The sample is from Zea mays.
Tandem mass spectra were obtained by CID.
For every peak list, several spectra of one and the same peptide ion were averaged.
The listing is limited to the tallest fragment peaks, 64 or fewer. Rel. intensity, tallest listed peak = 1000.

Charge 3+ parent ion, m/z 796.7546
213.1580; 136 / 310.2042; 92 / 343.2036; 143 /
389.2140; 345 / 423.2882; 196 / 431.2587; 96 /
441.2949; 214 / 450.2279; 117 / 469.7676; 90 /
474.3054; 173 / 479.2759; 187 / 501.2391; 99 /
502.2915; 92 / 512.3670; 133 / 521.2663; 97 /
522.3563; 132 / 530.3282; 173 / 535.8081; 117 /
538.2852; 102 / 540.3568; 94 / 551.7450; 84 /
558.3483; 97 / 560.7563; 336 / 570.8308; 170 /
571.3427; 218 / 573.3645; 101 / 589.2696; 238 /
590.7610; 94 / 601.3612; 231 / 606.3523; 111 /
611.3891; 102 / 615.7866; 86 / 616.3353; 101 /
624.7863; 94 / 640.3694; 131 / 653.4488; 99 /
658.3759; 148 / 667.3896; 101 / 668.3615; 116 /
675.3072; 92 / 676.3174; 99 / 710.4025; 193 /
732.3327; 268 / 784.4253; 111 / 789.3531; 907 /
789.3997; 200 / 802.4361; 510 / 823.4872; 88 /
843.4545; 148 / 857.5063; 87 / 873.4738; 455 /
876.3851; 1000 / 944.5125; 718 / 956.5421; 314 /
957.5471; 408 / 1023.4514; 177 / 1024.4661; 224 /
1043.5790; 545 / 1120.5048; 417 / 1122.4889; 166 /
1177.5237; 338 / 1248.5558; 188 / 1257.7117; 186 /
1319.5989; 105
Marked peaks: 343.2036 y3 | 675.3072 y6 | 732.3327 y7 | 789.3531 y8 | 876.3851 y9 | 1023.4514 y10 | 1120.5048 y11 | 560.7563 y11²⁺ | 1177.5237 y12 | 589.2696 y12²⁺ | 1248.5558 y13 | 624.7863 y13²⁺ | 1319.5989 y14 | 389.2140 b4 | 502.2915 b5 | 601.3612 b6 | 658.3759 b7 | 843.4545 b9 | 956.5421 b10 | 551.7450 y11-H2O²⁺ | 615.7866 y13-H2O²⁺ | 640.3694 b7-H2O | 474.3054 a5 | 573.3645 a6 | 213.1580 int IV | 431.2587 int IGFI | 1024.4661 y10 13C
Sequence: AIGFIVGANILAAGPFSGGSMNPAR (prob. 0.99)
Matched intensity: 49%
Backbone bonds with an ion: 16 of 24
Order not fixed by the main ion series: A1-F4, A8-N9, S20-N22, P23-R25